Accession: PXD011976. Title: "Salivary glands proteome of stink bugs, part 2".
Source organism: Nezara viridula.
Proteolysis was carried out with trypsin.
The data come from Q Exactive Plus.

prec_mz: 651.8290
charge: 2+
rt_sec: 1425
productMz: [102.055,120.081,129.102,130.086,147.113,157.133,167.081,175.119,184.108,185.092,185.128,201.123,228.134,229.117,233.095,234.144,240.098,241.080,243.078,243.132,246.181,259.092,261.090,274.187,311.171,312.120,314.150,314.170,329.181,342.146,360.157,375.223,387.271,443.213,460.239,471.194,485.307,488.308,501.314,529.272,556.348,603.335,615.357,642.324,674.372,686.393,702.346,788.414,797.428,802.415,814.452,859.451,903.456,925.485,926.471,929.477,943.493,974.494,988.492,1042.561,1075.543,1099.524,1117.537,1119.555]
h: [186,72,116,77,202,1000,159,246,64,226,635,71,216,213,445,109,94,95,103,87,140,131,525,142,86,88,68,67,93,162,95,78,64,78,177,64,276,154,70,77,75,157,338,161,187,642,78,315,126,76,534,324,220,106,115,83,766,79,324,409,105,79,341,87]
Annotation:
175.12 y1
274.19 y2
387.27 y3
501.31 y4
615.36 y5
686.39 y6
814.45 y7
943.49 y8
1042.56 y9
261.09 b2
360.16 b3
797.43 y7-NH3
925.49 y8-H2O
926.47 y8-NH3
243.08 b2-H2O
342.15 b3-H2O
471.19 b4-H2O
102.06 a1
233.10 a2
201.12 int(VE-CO)
228.13 int(NL)
229.12 int(VE)
Candidate: EMVEQANNLVR (prob. 0.99)
Elemental formula: C53H91N17O19S; Calculated mass: 1301.6398 Da; Precursor mass error: +2.8 ppm; Bonds covered: 9 of 10; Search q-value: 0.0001; From protein: Neuropeptide (NEZAVI_LOCUS15768, A0A9P0MZJ6); Position in protein: 245-255; Precursor neutral mass: 1301.643 Da